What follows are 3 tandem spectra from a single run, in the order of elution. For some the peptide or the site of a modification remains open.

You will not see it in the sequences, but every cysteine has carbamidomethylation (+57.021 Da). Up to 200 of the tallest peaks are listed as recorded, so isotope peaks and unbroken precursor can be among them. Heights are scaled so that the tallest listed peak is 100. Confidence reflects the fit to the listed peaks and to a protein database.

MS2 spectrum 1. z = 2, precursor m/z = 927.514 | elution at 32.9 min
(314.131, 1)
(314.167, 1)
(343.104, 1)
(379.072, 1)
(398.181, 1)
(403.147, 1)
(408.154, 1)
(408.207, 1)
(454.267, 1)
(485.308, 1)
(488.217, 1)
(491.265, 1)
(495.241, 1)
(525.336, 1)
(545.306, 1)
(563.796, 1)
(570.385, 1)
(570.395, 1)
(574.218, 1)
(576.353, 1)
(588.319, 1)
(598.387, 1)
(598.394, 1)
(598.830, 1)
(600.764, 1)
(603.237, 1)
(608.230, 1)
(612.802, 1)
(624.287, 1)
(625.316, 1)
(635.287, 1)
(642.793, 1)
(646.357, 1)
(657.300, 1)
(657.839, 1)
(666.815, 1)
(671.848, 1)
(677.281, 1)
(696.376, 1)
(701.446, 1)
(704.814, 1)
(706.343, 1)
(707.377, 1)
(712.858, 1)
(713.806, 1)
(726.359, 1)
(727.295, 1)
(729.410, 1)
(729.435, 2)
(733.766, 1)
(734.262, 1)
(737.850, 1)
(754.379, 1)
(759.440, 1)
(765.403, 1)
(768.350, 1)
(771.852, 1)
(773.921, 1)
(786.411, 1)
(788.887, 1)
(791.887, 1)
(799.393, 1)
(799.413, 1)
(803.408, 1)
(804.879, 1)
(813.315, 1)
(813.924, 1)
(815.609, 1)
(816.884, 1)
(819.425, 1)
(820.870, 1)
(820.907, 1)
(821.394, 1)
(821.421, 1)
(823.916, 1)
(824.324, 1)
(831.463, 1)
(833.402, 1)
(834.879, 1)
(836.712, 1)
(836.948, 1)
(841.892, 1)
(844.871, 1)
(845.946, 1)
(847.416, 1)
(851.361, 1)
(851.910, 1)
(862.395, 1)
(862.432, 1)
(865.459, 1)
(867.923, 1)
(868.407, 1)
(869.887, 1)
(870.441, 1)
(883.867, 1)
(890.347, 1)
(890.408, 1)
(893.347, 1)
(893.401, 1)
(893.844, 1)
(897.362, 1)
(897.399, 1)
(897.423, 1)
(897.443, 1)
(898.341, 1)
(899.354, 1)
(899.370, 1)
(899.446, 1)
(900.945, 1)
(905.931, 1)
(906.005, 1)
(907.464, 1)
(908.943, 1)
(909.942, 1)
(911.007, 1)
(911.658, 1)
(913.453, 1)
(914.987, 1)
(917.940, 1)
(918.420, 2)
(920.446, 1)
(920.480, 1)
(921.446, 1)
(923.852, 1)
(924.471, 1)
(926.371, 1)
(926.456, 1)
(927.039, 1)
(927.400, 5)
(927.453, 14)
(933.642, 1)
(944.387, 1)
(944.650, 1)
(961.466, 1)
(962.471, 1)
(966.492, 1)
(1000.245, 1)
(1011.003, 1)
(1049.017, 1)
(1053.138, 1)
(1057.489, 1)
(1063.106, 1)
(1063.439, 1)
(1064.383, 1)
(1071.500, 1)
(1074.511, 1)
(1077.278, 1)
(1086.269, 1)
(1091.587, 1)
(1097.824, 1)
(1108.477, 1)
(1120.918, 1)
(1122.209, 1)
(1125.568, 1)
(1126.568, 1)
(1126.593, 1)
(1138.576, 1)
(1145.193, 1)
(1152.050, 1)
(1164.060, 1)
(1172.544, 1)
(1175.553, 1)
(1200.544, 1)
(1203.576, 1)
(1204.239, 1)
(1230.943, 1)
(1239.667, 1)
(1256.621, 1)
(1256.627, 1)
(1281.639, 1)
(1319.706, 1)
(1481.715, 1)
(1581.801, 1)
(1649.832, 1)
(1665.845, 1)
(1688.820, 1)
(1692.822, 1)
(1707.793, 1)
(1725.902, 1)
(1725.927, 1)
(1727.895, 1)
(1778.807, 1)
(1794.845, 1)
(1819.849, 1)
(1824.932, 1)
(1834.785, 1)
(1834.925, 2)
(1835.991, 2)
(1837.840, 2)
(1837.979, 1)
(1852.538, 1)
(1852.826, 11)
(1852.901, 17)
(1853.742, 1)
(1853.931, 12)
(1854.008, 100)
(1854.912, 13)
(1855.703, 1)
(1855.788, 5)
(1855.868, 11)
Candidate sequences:
1) KVGSLIMPYKIESSSSK (60%)
Peak assignments:
408.207 → y_4
485.308 → b_5
495.241 → y_5
570.395 → a_6
598.394 → b_6
624.287 → y_6
729.435 → b_7
813.924 → y_15++
845.946 → b_16-NH3++
865.459 → y_8
1125.568 → y_10
1126.568 → y_10 isotope
1256.621 → y_11
1725.902 → y_16
1854.008 → prec

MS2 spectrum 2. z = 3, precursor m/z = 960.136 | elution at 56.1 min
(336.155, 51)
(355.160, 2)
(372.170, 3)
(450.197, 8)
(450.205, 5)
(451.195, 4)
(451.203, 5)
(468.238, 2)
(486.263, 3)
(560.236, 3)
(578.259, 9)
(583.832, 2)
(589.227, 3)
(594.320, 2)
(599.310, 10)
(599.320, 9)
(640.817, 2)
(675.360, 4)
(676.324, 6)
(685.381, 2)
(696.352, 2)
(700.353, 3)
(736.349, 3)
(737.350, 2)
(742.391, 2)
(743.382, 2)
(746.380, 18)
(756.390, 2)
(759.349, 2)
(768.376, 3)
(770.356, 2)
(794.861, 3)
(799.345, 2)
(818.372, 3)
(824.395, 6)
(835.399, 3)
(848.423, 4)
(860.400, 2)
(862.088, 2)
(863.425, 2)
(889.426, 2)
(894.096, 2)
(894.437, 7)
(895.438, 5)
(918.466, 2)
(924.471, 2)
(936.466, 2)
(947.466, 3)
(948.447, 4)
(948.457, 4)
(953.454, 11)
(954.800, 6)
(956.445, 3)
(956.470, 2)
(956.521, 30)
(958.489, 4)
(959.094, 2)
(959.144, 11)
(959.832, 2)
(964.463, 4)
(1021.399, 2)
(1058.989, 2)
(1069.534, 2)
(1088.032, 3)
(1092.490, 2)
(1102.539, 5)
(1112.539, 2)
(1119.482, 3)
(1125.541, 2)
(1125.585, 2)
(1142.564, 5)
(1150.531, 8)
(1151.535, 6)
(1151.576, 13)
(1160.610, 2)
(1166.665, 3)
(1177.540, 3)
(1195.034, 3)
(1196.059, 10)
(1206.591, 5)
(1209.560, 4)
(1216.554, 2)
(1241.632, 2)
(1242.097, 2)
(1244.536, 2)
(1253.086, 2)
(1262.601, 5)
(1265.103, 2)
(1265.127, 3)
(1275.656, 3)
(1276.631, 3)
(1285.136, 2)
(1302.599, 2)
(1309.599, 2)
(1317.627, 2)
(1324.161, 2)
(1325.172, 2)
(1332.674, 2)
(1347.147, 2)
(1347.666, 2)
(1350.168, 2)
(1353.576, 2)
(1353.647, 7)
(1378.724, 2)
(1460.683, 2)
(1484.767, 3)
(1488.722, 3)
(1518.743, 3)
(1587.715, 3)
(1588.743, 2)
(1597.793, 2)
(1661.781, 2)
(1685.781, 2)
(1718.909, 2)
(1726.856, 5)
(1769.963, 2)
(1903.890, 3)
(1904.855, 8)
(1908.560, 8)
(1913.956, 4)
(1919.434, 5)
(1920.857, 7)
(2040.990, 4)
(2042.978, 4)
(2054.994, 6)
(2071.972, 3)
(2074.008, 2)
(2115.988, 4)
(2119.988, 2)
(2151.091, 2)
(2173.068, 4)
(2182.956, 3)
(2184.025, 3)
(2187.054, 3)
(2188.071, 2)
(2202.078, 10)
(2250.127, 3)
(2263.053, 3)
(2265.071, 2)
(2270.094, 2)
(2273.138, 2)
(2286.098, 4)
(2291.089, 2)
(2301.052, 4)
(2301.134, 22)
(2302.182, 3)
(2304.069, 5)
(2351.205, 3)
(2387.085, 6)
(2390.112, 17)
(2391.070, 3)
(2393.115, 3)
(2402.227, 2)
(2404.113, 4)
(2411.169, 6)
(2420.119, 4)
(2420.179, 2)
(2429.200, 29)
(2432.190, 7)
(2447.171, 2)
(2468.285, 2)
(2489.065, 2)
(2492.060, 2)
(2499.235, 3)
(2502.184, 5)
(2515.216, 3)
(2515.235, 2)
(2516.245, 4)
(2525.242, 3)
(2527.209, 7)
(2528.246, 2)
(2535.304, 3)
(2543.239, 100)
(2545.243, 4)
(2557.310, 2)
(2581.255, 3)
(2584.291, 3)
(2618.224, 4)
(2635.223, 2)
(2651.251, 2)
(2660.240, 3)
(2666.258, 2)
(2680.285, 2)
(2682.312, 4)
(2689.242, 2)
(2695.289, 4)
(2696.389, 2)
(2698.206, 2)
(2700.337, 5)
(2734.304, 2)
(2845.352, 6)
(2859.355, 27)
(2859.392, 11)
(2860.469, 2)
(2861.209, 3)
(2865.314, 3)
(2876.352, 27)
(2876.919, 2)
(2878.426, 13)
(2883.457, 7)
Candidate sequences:
1) AGKNEVFPIPLDAMNQSNGAFVQNPGY (90%)
Residues the ladder does not order: A1-V6, P8-I9, P10-L11, D12-M14, S17-A20, P25-Y27
Peak assignments:
336.155 → y_3
450.197 → y_4
451.195 → y_4 isotope
451.203 → y_4 isotope
578.259 → y_5
583.832 → b_11++
599.320 → b_6
742.391 → b_14++
746.380 → b_7
824.395 → y_7
863.425 → b_16++
956.521 → b_9
1142.564 → b_22-NH3++
1166.665 → b_11
1206.591 → b_23-NH3++
1597.793 → b_15
1904.855 → y_18-H2O
2054.994 → b_20
2115.988 → y_20-NH3
2184.025 → b_21-H2O
2202.078 → b_21
2263.053 → y_21-NH3
2273.138 → a_22
2301.134 → b_22
2411.169 → b_23-H2O
2429.200 → b_23
2515.235 → a_24
2516.245 → a_24 isotope
2525.242 → b_24-H2O
2543.239 → b_24
2680.285 → b_26-NH3

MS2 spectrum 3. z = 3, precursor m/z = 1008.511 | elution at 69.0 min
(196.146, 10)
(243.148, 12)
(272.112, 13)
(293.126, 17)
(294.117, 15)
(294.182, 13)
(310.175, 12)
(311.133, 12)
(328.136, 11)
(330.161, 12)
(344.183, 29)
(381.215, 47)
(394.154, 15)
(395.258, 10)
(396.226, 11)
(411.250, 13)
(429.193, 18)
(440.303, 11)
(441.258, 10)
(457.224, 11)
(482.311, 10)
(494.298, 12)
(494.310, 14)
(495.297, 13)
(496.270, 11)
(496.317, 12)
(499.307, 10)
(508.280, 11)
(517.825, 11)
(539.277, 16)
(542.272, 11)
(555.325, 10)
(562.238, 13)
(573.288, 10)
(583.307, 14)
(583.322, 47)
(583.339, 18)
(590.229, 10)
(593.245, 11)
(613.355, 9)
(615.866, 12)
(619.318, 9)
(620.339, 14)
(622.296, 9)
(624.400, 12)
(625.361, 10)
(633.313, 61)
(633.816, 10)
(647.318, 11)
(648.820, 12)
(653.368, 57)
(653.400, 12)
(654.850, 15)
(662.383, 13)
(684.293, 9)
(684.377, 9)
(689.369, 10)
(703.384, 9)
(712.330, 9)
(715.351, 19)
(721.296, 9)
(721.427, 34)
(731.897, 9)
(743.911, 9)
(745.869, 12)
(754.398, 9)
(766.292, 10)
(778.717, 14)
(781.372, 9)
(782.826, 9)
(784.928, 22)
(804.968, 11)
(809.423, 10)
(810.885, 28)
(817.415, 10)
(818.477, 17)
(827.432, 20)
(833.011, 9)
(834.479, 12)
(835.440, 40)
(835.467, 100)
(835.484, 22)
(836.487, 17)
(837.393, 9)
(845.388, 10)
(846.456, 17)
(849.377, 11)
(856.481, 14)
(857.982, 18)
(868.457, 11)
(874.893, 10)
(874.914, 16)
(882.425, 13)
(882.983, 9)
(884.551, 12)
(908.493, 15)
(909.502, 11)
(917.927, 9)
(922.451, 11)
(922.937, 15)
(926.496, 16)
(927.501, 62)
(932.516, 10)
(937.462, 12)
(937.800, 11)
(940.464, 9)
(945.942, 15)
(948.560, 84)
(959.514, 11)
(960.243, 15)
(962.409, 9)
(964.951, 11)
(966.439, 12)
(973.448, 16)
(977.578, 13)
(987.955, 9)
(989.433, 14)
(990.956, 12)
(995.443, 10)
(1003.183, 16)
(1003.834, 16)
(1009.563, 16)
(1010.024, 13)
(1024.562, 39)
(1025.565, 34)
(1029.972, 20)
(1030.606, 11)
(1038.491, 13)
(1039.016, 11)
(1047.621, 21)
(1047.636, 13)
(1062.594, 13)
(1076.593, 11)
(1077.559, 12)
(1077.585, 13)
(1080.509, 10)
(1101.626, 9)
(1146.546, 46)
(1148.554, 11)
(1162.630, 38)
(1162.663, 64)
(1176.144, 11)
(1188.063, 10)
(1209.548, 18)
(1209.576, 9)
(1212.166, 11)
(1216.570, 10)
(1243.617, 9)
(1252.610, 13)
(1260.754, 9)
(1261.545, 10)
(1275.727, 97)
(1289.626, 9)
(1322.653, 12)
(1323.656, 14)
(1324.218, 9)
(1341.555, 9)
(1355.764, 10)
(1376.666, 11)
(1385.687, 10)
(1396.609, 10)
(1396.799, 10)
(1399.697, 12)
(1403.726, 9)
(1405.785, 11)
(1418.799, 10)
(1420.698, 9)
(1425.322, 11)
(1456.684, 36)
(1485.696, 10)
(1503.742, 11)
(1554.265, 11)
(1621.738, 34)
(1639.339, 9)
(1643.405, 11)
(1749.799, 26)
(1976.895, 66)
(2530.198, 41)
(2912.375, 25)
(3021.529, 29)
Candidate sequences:
1) ALNKPENTYDFYYEIDVLNNLLSFK (99%)
Residues the ladder does not order: A1-E6, N7-T8, Y9-D10, Y13-E14, N20-L21, F24-K25
Peak assignments:
294.182 → y_2
381.215 → y_3
494.298 → y_4
647.318 → b_11++
653.368 → b_6
721.427 → y_6
835.467 → y_7
868.457 → b_8
874.893 → b_14++
922.451 → b_15-H2O++
922.937 → b_15-NH3++
948.560 → y_8
1029.972 → b_17-NH3++
1030.606 → y_9-NH3
1038.491 → b_17++
1047.621 → y_9
1146.546 → b_10
1162.663 → y_10
1275.727 → y_11
1456.684 → b_12
1976.895 → b_16
2530.198 → b_21

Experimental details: Source species: Chryseobacterium nematophagum. Sample conditions: material: culture supernatant (secreted proteins); time: overnight culture; extract: TCA precipitation. Proteolytic enzyme: trypsin. The experiment used timsTOF HT as its mass spectrometer.